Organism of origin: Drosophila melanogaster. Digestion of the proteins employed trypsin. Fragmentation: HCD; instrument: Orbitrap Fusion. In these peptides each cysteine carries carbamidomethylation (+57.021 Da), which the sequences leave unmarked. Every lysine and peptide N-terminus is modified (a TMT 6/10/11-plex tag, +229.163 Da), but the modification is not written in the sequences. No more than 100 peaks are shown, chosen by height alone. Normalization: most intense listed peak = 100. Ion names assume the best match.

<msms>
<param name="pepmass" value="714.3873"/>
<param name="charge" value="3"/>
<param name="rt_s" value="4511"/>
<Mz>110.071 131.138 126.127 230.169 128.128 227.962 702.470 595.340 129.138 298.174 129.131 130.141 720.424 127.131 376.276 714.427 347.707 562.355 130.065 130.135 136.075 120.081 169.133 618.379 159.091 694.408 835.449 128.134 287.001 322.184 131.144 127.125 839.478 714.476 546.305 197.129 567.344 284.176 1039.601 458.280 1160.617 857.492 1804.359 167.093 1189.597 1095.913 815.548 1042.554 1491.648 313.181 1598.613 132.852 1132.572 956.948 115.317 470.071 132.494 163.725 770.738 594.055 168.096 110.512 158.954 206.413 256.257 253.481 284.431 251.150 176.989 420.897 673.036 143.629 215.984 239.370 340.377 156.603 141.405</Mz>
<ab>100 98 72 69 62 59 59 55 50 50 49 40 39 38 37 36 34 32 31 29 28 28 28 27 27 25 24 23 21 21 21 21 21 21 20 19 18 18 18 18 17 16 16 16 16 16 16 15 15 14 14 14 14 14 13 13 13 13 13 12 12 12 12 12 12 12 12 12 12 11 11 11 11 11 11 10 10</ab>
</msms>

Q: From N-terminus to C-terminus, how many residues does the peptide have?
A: Its length is 14 residues.

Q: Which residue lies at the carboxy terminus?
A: K (lysine).

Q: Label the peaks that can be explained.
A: 376.276 (y1 +K) | 562.355 (y2 +W) | 720.424 (y4 +GT) | 835.449 (y5 +D) | 1160.617 (y8 +PVE) | 458.280 (b2 +DI) | 595.340 (b3 +H) | 298.174 (b3++) | 694.408 (b4 +V) | 347.707 (b4++) | 567.344 (a3) | 110.071 (Imm-H) | 159.091 (Imm-W) | 230.169 (whole tag) | 126.127 (tag reporter) | 127.125 (tag reporter) | 127.131 (tag reporter) | 128.128 (tag reporter) | 128.134 (tag reporter) | 129.131 (tag reporter) | 129.138 (tag reporter) | 130.135 (tag reporter) | 130.141 (tag reporter) | 131.138 (tag reporter) | 131.144 (tag reporter)

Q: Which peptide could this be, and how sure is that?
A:
- DIHVWTPVEDGTWK	99%

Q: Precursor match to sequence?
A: Error in ppm: +2.0 (calculated m/z 714.3859).

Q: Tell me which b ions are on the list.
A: b2, b3 and b4.

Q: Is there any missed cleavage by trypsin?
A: It has none.

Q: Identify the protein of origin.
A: Glutamate-rich WD repeat-containing protein 1 (l(2)09851, Q8SYL1), residues 246 to 259.